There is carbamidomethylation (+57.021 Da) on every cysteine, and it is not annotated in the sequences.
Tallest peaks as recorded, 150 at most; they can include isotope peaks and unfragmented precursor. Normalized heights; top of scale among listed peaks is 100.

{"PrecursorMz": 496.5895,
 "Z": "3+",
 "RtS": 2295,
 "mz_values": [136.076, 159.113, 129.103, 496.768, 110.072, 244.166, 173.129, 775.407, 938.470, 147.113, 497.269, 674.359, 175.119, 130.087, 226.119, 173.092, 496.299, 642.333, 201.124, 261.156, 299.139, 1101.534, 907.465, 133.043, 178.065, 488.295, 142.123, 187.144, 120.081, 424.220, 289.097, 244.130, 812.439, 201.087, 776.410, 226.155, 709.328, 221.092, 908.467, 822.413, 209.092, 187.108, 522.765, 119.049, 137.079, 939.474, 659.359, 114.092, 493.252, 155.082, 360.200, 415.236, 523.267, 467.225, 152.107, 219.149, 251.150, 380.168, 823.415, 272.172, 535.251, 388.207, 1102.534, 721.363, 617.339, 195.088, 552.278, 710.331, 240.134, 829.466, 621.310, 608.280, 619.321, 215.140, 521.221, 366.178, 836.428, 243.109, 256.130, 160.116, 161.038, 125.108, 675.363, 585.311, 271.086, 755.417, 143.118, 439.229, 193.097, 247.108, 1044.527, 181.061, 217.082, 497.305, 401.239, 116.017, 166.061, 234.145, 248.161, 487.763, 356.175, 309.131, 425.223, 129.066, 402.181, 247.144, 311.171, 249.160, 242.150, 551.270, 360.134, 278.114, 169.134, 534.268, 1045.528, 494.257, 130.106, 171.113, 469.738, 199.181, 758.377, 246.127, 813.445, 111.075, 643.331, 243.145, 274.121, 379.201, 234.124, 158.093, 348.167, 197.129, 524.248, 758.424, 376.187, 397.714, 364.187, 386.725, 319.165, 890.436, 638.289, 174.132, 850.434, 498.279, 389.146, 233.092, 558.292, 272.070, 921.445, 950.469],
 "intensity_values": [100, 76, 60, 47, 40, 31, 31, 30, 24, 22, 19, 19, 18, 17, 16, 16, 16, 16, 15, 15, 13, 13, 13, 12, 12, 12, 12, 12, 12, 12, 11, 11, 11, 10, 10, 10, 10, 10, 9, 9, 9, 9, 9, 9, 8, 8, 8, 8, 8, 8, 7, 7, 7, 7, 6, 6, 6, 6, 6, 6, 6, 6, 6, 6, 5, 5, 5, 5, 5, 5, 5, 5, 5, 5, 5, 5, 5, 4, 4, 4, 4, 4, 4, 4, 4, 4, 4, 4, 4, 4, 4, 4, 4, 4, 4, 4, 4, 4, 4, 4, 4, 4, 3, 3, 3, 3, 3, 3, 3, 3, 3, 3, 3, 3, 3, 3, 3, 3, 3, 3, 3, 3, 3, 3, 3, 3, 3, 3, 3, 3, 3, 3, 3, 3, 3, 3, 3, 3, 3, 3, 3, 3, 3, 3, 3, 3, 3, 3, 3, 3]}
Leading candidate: SVSLYYTGEKGQR (very high)
Formula: C65H102N18O22
Calculated monoisotopic mass: 1486.7416 Da
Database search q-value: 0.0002
Protein match: Nucleolin (Ncl, P09405)
Neutral mass: 1486.747 Da
Fragment annotation: 136.076 = Imm-Y; 137.079 = Imm-Y+i; 158.093 = y1-NH3; 159.113 = a2; 160.116 = a2+i; 175.119 = y1; 187.108 = b2; 256.130 = b3-H2O; 360.200 = y3; 364.187 = int(SLY); 379.201 = y7-H2O²⁺; 388.207 = y7²⁺; 469.738 = y8²⁺; 488.295 = y4; 551.270 = y9²⁺; 617.339 = y5; 674.359 = y6; 675.363 = y6+i; 758.377 = y7-NH3; 775.407 = y7; 776.410 = y7+i; 921.445 = y8-NH3; 938.470 = y8; 939.474 = y8+i; 1101.534 = y9; 1102.534 = y9+i

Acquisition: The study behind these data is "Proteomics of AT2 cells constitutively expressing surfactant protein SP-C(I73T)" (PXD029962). Sample origin: Mus musculus. Proteins were subjected to digestion with trypsin. Mass spectrometer: Q Exactive HF. Fragmentation method: HCD.